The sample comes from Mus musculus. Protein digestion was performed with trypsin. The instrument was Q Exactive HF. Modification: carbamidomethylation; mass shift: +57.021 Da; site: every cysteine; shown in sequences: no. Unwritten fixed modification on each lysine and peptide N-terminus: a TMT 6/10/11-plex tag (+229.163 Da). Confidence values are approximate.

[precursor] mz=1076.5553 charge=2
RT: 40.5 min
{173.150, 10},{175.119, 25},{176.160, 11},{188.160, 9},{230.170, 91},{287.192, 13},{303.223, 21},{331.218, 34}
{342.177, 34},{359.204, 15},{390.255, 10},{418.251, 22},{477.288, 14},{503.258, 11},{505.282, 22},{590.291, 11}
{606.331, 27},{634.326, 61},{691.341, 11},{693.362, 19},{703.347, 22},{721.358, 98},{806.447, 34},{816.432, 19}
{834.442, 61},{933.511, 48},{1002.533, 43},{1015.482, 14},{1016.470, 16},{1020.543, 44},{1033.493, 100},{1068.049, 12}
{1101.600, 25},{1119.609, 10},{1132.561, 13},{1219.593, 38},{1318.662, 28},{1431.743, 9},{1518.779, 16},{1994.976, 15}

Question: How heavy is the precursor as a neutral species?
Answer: 2151.096 Da, obtained as 2 × (m/z − 1.00728).

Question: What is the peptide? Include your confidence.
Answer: TSSESIVSVPASSTSGSPSR (confidence 0.99)

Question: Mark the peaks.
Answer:
y(1) 175.12
intact tag 230.17
a(1) 303.22
b(1) 331.22
y(3)-17 342.18
y(3) 359.20
a(2) 390.26
b(2) 418.25
a(3) 477.29
y(5) 503.26
b(3) 505.28
y(6) 590.29
a(4) 606.33
b(4) 634.33
y(7) 691.34
a(5) 693.36
b(5)-18 703.35
b(5) 721.36
a(6) 806.45
b(6)-18 816.43
b(6) 834.44
b(7) 933.51
b(8)-18 1002.53
y(11)-18 1015.48
y(11)-17 1016.47
b(8) 1020.54
y(11) 1033.49
b(9)-18 1101.60
b(9) 1119.61
y(12) 1132.56
y(13) 1219.59
y(14) 1318.66
y(15) 1431.74
y(16) 1518.78

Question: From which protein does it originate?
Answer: Actin-binding LIM protein 2 (Ablim2, Q8BL65), residues 278 to 297.

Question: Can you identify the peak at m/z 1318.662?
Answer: That's y(14) at m/z 1318.662, in other words the last 14 residues (VSVPASSTSGSPSR), charge 1+.

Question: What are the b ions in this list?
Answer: b1, b2, b3, b4, b5, b6, b7, b8 and b9.

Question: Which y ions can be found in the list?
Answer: y1, y3, y5, y6, y7, y11, y12, y13, y14, y15 and y16.